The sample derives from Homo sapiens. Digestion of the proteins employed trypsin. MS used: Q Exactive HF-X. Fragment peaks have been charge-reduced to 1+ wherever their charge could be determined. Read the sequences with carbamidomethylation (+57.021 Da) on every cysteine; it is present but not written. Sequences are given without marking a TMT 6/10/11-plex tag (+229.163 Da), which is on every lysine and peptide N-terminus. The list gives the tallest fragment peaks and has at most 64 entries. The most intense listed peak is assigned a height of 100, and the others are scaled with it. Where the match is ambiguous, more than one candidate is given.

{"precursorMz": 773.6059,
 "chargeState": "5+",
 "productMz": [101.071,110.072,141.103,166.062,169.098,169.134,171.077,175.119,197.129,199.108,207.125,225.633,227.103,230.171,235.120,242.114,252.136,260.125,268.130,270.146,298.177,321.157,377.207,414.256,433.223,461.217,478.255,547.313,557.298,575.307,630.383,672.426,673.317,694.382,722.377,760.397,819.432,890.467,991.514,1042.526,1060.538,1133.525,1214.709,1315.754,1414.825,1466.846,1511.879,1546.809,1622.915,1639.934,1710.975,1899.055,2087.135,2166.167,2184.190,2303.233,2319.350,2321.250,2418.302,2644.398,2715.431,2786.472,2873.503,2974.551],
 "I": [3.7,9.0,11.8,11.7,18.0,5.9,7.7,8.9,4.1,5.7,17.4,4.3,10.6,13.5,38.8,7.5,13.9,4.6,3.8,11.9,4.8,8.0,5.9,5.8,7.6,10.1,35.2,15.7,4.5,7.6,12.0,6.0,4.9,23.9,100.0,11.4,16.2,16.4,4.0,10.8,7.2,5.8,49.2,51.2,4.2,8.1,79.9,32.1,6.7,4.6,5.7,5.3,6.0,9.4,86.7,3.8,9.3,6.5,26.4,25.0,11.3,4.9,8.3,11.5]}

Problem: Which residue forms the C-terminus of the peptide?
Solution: Arginine (R)

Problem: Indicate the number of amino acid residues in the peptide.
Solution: 33 residues.

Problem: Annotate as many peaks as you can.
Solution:
Q immonium: 101.071
H immonium: 110.072
internal-PA-CO: 141.103
internal-PA: 169.098
internal-PV-CO: 169.134
y1: 175.119
internal-PV: 197.129
internal-TP: 199.108
internal-PH-CO: 207.125
internal-PE: 227.103
whole tag: 230.171
internal-PH: 235.120
internal-ATS-H2O: 242.114
internal-PAT-H2O: 252.136
internal-ATS: 260.125
internal-PAT: 270.146
internal-PVT: 298.177
b1: 377.207
b2-CH4SO: 414.256
internal-PEPH: 461.217
b2: 478.255
y13(3+): 547.313
b3-H2O: 557.298
b3: 575.307
a4: 694.382
b4: 722.377
y7: 760.397
b5: 819.432
b6: 890.467
b7: 991.514
b8-H2O: 1060.538
y9: 1214.709
y10: 1315.754
y11: 1414.825
y12: 1511.879
y13-NH3: 1622.915
y13: 1639.934
y14: 1710.975
y16: 1899.055
y18: 2087.135
y19-H2O: 2166.167
y19: 2184.190
y20-H2O: 2303.233
y20: 2321.250
y21: 2418.302
y23: 2644.398
y24: 2715.431
y25: 2786.472
y26: 2873.503
y27: 2974.551

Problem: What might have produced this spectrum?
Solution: M(ox)TPFPATSAAPEPHPSTSTAQPVTPKPTSQATR
Certainty: 99%
Other contenders: none

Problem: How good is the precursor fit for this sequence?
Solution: The theoretical value, m/z 773.6059, yields a relative error of 0.0 ppm.

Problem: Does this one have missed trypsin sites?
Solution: It has none.

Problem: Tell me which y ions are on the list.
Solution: y1, y7, y9, y10, y11, y12, y13, y14, y16, y18, y19, y20, y21, y23, y24, y25, y26 and y27.